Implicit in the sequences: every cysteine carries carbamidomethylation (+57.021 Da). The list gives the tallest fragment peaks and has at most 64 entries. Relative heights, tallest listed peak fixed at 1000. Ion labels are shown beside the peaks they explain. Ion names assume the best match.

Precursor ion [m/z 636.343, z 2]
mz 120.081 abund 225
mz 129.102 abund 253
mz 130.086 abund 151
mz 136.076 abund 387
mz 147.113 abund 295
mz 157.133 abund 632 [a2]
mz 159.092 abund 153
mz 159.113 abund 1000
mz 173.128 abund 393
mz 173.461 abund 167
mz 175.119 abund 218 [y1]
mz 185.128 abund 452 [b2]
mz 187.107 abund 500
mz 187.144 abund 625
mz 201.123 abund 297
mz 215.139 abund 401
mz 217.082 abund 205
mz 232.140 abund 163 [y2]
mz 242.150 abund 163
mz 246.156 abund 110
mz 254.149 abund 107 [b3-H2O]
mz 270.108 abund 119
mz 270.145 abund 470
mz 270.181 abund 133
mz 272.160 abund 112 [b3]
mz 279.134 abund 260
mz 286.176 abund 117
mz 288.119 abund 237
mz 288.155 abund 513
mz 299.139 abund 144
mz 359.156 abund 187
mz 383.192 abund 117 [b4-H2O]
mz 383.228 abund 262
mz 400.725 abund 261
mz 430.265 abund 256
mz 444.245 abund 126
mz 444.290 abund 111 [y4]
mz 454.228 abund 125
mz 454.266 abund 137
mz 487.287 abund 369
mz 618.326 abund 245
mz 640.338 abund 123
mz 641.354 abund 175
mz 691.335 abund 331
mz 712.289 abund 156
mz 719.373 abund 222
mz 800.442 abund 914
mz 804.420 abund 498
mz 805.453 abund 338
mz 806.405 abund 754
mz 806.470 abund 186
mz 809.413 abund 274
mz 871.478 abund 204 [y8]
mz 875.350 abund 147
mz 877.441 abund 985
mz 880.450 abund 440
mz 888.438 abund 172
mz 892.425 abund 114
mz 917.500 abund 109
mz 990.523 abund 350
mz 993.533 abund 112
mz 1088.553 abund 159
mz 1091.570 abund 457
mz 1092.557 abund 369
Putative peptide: IASEGPCILVGR
Certainty: 90%
Modifications: only the fixed ones; Intensity explained: 11%; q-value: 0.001; Residues whose order the peaks leave open: I1-A2, G5-I8, L9-V10

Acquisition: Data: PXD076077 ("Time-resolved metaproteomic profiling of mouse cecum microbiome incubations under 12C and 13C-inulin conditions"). The protease here was trypsin. Instrument and fragmentation method: Orbitrap Fusion, HCD.